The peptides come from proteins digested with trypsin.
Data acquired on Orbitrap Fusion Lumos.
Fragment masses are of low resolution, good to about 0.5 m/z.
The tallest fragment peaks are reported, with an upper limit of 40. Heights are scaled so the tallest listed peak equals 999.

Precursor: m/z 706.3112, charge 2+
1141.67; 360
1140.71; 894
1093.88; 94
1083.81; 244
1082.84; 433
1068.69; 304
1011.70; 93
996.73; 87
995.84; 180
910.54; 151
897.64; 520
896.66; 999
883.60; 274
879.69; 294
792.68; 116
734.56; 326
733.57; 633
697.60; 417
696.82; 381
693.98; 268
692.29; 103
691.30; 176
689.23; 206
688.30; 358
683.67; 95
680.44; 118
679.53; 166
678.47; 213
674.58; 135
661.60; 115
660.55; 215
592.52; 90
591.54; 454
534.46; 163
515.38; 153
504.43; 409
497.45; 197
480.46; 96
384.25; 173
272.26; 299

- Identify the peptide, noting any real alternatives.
  TELGQSDM[+15.9949]FDPR (high, 99%)

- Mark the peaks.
  272.26 → y2
534.46 → y4
591.54 → y10++
697.60 → parent-H2O++
883.60 → y7
1011.70 → y8
1068.69 → y9
1140.71 → b10
1141.67 → b10 isotope